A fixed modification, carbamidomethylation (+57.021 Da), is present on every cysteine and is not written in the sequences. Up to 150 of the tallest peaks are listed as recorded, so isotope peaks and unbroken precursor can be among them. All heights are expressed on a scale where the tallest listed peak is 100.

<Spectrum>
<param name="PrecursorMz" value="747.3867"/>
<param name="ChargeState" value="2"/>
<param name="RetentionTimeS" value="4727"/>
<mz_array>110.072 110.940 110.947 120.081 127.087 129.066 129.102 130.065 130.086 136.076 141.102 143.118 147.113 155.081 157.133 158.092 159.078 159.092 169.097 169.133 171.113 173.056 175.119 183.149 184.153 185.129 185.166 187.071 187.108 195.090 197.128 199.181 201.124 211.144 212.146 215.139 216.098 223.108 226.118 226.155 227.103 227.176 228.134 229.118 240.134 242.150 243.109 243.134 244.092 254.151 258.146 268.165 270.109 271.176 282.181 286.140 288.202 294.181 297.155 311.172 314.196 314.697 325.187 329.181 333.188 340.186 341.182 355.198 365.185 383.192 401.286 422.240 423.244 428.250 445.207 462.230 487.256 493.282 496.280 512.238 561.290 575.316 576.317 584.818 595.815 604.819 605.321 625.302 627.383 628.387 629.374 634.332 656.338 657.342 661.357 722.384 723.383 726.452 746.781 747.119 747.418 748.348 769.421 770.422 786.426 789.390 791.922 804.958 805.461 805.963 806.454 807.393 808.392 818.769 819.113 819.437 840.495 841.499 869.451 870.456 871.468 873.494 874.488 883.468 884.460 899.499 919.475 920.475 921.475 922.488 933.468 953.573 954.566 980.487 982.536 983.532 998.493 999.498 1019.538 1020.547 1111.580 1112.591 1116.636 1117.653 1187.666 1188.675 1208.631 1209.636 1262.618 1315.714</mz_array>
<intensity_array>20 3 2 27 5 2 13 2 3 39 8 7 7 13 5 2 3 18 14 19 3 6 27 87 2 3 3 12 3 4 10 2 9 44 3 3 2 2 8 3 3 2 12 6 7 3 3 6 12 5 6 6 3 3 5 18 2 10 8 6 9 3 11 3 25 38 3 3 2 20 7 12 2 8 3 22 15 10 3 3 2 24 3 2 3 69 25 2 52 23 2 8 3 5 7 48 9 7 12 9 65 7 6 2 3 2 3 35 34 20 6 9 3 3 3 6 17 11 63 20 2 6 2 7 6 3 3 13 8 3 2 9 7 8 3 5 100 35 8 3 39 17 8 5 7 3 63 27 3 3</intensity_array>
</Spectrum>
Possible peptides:
* GDLPIEFFIEGTR, 0.99
PTMs: none; Molecular formula: C69H104N16O21; Calculated monoisotopic mass: 1492.7562 Da; Precursor mass error: +1.8 ppm; Matched intensity: 52%; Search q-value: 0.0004; Observed mass: 1492.759 Da; Order not fixed by the main ion series: G1-D2, G11-T12
Labelled peaks: 175.119 y1 +R, 333.188 y3 +GT, 462.230 y4 +E, 575.316 y5 +I, 722.384 y6 +F, 869.451 y7 +F, 998.493 y8 +E, 1111.580 y9 +I, 1208.631 y10 +P, 604.819 y10^2, 661.357 y11^2 +L, 173.056 b2 +GD, 286.140 b3 +L, 383.192 b4 +P, 496.280 b5 +I, 158.092 y1-NH3, 445.207 y4-NH3, 980.487 y8-H2O, 595.815 y10-H2O^2, 365.185 b4-H2O, 258.146 a3, 355.198 a4, 159.078 GT internal, 183.149 LP-CO internal, 187.071 EG internal, 201.124 DL-CO internal, 211.144 LP internal, 215.139 IE-CO internal, 229.118 DL internal, 243.134 IE internal, 340.186 PIE internal, 487.256 PIEF internal, 120.081 imm(F), 184.153 LP-CO internal isotope, 212.146 LP internal isotope, 576.317 y5 isotope, 605.321 y10^2 isotope, 723.383 y6 isotope, 870.456 y7 isotope, 999.498 y8 isotope, 1112.591 y9 isotope, 1209.636 y10 isotope

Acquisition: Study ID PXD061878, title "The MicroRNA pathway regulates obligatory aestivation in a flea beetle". organism=Psylliodes chrysocephalus. Conditions of this sample: material: whole body, adult females (pool of 4). The peptides come from proteins digested with trypsin. Fragmentation: HCD; instrument: Q Exactive.